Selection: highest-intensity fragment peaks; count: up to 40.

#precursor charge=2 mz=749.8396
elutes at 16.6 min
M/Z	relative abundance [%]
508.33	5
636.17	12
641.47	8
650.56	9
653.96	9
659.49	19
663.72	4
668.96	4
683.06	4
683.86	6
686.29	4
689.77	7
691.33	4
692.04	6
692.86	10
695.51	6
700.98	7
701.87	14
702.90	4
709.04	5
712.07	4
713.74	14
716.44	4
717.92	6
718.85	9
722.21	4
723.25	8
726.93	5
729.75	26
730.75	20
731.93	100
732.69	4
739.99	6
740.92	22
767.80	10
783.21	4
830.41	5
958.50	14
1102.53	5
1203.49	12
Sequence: [TMT6plex]-GSGGGGGGGGQGSTNY
Posterior probability: 0.85
Modified residues: a TMT 6/10/11-plex tag on the N-terminus; Molecular formula: C56[13C]4H92N19[15N]O25; Intensity explained: 22%; Bond coverage: 6 of 15; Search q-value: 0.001; Source protein: Isoform 3 of Heterogeneous nuclear ribonucleoprotein A/B (HNRNPAB, Q99729-3); Protein positions: 254-269; Organism: Homo sapiens; Peptide ends: one end was not made by the enzyme; Residues whose order the peaks leave open: G1-G7, G12-S13, N15-Y16
Assigned peaks:
- 783.21: y8
- 659.49: b7
- 716.44: b8
- 830.41: b10
- 958.50: b11
- 1102.53: b13
- 1203.49: b14
- 641.47: b7-H2O
- 740.92: prec-H2O²⁺

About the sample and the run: The sample material stems from Homo sapiens. Recorded for this sample: fraction: 18. Digestion: trypsin. Instrument and fragmentation method: Orbitrap Fusion Lumos, CID. Fragments were measured at unit resolution, so match them within 0.5 m/z.